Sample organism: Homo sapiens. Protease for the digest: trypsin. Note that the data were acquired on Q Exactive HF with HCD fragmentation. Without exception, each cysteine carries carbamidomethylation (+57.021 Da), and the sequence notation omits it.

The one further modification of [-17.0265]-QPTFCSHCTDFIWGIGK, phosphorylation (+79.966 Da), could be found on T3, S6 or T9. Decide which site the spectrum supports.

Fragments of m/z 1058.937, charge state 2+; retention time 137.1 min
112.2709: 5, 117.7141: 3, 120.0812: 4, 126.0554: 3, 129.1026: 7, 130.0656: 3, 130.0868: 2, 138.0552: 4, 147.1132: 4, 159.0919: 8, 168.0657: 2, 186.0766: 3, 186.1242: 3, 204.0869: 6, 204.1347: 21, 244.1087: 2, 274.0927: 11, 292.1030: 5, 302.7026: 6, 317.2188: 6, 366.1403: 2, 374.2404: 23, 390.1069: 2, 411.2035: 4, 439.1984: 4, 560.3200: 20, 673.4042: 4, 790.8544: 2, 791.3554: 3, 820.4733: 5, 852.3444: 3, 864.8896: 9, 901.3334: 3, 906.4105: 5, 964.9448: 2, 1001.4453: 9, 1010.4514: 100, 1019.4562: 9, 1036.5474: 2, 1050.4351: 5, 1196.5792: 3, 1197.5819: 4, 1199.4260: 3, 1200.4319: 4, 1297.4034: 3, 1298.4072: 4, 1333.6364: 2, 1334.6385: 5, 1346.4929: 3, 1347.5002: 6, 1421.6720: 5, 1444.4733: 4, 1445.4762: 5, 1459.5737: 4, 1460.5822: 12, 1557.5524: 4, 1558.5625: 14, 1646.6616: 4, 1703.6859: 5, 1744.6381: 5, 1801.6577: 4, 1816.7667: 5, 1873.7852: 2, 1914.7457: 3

The site of modification is T3; the peptide is [-17.0265]-QPT[+79.9663]FCSHCTDFIWGIGK. Compatible with b_3 at 390.1069 and y_13++ at 790.8544: T3. Not compatible: S6. The evidence from y_9 at 1036.5474, y_10 at 1196.5792 and y_11 at 1333.6364 fits T3 and not T9.

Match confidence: high, 98%
Peak assignments:
147.11 y_1
204.13 y_2
317.22 y_3
374.24 y_4
560.32 y_5
673.40 y_6
820.47 y_7
1036.55 y_9
1196.58 y_10
1333.64 y_11
790.85 y_13++
390.11 b_3
1297.40 b_10
1444.47 b_11
1557.55 b_12
129.10 y_1-H2O
130.09 y_1-NH3
186.12 y_2-H2O
439.20 b_4-H3PO4
1199.43 b_10-H3PO4
1346.49 b_11-H3PO4
1459.57 b_12-H3PO4
120.08 immonium F
159.09 immonium W
791.36 y_13++ iso1
1200.43 b_10-H3PO4 iso1
1298.41 b_10 iso1
1445.48 b_11 iso1